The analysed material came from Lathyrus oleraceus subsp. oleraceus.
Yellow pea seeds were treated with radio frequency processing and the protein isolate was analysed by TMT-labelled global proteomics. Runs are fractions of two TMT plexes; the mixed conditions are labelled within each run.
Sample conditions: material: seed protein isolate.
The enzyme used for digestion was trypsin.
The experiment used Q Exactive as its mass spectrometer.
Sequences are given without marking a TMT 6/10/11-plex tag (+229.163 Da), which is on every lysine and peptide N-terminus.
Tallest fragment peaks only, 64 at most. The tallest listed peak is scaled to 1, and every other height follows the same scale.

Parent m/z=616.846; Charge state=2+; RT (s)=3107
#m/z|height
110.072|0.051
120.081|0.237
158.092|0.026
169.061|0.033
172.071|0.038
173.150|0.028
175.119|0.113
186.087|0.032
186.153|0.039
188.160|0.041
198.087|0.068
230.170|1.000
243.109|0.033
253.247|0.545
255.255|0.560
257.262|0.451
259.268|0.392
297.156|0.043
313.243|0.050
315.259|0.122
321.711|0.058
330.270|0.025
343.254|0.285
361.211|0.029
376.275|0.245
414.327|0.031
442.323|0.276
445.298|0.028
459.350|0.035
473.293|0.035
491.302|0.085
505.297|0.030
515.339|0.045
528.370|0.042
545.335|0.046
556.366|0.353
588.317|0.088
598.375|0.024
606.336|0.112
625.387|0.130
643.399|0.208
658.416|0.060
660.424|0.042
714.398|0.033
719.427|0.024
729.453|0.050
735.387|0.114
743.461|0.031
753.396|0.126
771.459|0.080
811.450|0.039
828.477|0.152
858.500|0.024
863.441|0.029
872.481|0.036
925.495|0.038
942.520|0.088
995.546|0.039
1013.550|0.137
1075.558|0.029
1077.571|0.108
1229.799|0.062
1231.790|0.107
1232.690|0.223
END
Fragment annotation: 175.119 is y1 +R; 872.481 is y8; 361.211 is b1 +M; 545.335 is b3 +AL; 658.416 is b4 +L; 729.453 is b5 +A; 858.500 is b6 +E; 158.092 is y1-NH3; 1232.690 is parent; 230.170 is whole tag
Peptide call: MALLAEAER
Confidence: 90%
Lower-ranked matches: -
PTMs: only the fixed ones | Explained intensity: 21% | Cleavages seen: 6 of 8 | Measured neutral mass: 1231.677 Da